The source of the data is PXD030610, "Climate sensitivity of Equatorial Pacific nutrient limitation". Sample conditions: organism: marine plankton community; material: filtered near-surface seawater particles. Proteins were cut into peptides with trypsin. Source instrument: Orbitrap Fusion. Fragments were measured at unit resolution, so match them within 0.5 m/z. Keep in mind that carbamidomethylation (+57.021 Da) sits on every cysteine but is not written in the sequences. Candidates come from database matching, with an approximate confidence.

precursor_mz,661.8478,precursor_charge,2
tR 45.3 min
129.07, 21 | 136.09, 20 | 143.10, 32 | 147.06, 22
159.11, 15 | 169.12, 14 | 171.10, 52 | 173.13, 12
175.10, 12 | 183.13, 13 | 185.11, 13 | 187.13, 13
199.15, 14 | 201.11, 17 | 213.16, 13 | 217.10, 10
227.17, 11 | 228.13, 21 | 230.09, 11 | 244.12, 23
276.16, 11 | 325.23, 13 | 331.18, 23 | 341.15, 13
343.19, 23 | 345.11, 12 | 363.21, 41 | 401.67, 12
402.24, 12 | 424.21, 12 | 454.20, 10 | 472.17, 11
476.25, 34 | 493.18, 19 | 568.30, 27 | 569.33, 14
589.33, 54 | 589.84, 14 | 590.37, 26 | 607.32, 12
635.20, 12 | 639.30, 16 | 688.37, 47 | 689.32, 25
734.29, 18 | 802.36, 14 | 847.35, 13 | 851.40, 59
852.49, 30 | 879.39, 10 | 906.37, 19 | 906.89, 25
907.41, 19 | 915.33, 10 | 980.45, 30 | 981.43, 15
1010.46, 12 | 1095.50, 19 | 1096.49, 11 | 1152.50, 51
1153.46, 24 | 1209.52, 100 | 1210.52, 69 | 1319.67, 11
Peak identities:
1209.52	y11+
1210.52	y11+ isotope
851.40	y7+
589.33	y5+
171.10	b2+
1152.50	y10+
688.37	y6+
363.21	y3+
476.25	y4+
143.10	a2+
980.45	y8+
852.49	y7+ isotope
689.32	y6+ isotope
1153.46	y10+ isotope
343.19	b4+
147.06	y1+
228.13	b3+
129.07	y1-H2O+
136.09	imm(Y)
1095.50	y9+
734.29	b7+
981.43	y8+ isotope
847.35	b8+
635.20	b6+
345.11	y3-H2O+
1096.49	y9+ isotope
276.16	y2+
472.17	b5+
454.20	b5-H2O+
Rank 1: LGGDEYVLLSEK
Reliability: firm
Modified residues: none; Elemental formula: C59H95N13O21; Theoretical neutral mass: 1321.6765 Da; Precursor mass error: +3.4 ppm; Backbone bonds with an ion: 11 of 11; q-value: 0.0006; Observed mass: 1321.681 Da